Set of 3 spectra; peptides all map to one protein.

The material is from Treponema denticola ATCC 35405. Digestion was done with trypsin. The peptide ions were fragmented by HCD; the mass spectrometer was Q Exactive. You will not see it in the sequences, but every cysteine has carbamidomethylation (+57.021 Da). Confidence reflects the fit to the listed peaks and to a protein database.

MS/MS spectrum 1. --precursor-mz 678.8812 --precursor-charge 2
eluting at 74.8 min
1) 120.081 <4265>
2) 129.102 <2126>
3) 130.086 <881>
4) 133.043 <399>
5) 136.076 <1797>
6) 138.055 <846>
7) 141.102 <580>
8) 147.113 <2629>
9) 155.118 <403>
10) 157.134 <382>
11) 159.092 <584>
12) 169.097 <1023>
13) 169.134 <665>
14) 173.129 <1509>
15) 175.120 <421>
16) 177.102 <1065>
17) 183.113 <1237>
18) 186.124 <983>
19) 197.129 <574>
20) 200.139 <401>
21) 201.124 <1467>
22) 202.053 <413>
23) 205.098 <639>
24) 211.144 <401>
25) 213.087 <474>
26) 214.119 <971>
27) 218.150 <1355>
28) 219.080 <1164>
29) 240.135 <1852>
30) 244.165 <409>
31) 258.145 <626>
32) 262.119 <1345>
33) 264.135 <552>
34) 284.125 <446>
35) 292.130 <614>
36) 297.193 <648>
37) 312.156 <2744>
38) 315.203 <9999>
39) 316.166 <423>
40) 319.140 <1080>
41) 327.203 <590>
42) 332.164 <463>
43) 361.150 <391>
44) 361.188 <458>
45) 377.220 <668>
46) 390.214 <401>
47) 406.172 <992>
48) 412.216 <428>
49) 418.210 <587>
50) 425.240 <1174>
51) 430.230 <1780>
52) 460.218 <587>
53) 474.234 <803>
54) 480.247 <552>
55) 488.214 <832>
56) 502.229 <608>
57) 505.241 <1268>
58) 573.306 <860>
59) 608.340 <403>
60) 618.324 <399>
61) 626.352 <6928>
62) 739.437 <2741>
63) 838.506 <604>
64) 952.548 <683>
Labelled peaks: 315.203 is y3 | 626.352 is y6 | 120.081 is immonium F | 312.156 is int PVD | 739.437 is y7 | 147.113 is y1 | 129.102 is y1-H2O | 240.135 is b3-H2O | 430.230 is y4 | 173.129 is a2 | 201.124 is b2 | 218.150 is y2 | 262.119 is int FN | 183.113 is b2-H2O | 425.240 is int LPVD | 319.140 is int GFN | 177.102 is int GF-CO | 169.097 is int PA | 406.172 is int SGFN | 186.124 is int NV-CO | 214.119 is int NV | 130.086 is y1-NH3 | 952.548 is y9 | 169.134 is int PV-CO | 297.193 is y3-H2O | 205.098 is int GF | 258.145 is b3 | 292.130 is int SGF | 502.229 is b5-NH3 | 838.506 is y8 | 327.203 is int NVL | 418.210 is int GFNV | 141.102 is int PA-CO | 197.129 is int PV | 480.247 is int PVDPA | 213.087 is int DP | 361.188 is int FNV | 284.125 is int DPA | 412.216 is y4-H2O | 608.340 is y6-H2O | 211.144 is int LP | 200.139 is y2-H2O | 618.324 is b6
Leading candidate: ISGFNVLPVDPAK
Match confidence: confident, 99%
Alternative assignments: none

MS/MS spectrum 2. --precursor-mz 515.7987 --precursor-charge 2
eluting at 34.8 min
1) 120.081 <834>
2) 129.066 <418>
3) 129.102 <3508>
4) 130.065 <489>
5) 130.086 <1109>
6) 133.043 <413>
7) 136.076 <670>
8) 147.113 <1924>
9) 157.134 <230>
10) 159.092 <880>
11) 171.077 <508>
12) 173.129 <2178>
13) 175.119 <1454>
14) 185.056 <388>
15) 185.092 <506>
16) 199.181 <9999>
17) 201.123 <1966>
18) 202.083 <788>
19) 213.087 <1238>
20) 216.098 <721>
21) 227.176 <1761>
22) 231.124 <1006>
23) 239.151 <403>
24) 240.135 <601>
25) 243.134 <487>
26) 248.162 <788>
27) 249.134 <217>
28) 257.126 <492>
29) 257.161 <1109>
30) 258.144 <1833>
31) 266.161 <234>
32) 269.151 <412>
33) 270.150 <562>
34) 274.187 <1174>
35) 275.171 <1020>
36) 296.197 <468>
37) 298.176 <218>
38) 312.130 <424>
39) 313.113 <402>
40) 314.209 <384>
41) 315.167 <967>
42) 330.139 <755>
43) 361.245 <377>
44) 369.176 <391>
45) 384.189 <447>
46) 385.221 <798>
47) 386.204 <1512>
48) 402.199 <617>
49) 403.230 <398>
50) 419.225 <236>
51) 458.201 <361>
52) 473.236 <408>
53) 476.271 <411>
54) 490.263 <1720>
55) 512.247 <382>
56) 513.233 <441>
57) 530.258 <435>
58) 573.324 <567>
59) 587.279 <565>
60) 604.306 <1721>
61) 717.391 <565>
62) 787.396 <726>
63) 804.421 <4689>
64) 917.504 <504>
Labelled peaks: 199.181 is a2 | 804.421 is y7 | 129.102 is y1-H2O | 173.129 is int IS-CO | 201.123 is int IS | 147.113 is y1 | 258.144 is y2-NH3 | 227.176 is b2 | 604.306 is y5 | 490.263 is y4 | 386.204 is y3-NH3 | 130.086 is y1-NH3 | 257.161 is y2-H2O | 275.171 is y2 | 315.167 is int SLN | 385.221 is y3-H2O | 202.083 is int NS | 330.139 is int NSQ | 787.396 is y7-NH3 | 216.098 is int SQ | 402.199 is int SLNS | 717.391 is y6 | 587.279 is y5-NH3 | 917.504 is y8 | 257.126 is int QQ | 296.197 is b3-H2O | 312.130 is int NSQ-H2O | 473.236 is y4-NH3 | 403.230 is y3 | 314.209 is b3 | 458.201 is int NSQQ
Leading candidate: IISLNSQQK
Match confidence: confident, 99%
Alternative assignments: none

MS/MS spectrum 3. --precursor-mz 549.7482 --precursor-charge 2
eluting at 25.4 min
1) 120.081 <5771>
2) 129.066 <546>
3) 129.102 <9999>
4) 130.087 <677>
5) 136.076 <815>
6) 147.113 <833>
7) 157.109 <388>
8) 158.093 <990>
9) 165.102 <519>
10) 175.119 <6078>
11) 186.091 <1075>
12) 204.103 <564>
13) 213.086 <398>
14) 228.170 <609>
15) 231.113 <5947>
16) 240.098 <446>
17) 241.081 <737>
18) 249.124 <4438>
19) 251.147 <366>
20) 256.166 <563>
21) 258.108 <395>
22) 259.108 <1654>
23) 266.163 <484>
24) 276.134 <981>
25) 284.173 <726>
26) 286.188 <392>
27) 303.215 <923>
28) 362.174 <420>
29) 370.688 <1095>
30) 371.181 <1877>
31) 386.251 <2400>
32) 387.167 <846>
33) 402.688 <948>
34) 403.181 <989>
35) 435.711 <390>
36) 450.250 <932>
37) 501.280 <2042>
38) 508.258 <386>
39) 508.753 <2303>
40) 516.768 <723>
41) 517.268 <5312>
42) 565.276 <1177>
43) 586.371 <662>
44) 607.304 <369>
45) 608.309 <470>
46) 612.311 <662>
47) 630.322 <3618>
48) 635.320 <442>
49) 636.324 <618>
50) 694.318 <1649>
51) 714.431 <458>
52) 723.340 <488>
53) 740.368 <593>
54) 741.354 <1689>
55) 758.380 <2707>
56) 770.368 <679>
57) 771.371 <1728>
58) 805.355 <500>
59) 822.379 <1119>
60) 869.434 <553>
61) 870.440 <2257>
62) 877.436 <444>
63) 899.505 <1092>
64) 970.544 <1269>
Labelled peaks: 175.119 is y1 | 120.081 is immonium F | 249.124 is a2 | 630.322 is y5-CH4SO | 758.380 is y6-CH4SO | 386.251 is y3-CH4SO | 501.280 is y4-CH4SO | 259.108 is b2-H2O | 694.318 is y5 | 565.276 is y4 | 822.379 is y6 | 158.093 is y1-NH3 | 403.181 is y6-NH3++ | 402.688 is y6-H2O++ | 450.250 is y3 | 303.215 is y2 | 387.167 is b3-H2O | 805.355 is y6-NH3 | 286.188 is y2-NH3 | 157.109 is y1-H2O
Leading candidate: EFQEDM[+15.9949]KR
Match confidence: confident, 99%
Alternative assignments: none

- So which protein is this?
  Dicarboxylate transporter, periplasmic dicarboxylate-binding protein, putative (TDE_1020, Q73NY1).

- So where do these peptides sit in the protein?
  ISGFNVLPVDPAK (187-199), IISLNSQQK (295-303), EFQEDMKR (309-316).

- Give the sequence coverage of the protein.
  30 of its 342 residues (9%).